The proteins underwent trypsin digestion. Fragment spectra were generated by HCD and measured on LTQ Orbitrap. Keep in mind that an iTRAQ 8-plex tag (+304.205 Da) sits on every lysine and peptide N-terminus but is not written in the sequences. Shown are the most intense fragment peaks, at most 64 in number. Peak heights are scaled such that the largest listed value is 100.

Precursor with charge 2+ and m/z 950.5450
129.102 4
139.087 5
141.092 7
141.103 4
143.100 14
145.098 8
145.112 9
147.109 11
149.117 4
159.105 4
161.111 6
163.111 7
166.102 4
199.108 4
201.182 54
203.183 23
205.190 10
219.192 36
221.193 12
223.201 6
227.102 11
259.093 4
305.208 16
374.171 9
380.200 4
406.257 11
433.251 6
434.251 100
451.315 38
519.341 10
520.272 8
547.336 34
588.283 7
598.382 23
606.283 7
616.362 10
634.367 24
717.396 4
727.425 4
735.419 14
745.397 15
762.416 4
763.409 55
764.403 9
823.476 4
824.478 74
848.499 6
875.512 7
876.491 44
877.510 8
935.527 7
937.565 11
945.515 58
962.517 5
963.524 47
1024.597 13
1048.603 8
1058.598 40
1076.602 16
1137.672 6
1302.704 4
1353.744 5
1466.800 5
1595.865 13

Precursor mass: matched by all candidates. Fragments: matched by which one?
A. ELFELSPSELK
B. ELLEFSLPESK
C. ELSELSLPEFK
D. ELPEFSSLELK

C
How many b and y ions does each candidate match? 4 for A, 4 for B, 16 for C and 4 for D.

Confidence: very high, 99%
Matched peaks:
b1+	434.251
y4+	824.478
b6-H2O+	945.515
b4+	763.409
b6+	963.524
b5+	876.491
b7-H2O+	1058.598
y1+	451.315
b2+	547.336
b3+	634.367
y2+	598.382
b7+	1076.602
tag ion	305.208
b4-H2O+	745.397
a4+	735.419
y6+	1024.597
y5+	937.565
internal PE	227.102
a1+	406.257
b3-H2O+	616.362
a2+	519.341
internal PEF	374.171
a6+	935.527
y7+	1137.672
a5+	848.499
y9+	1353.744
internal PE-CO	199.108
y3+	727.425
b9+	1302.704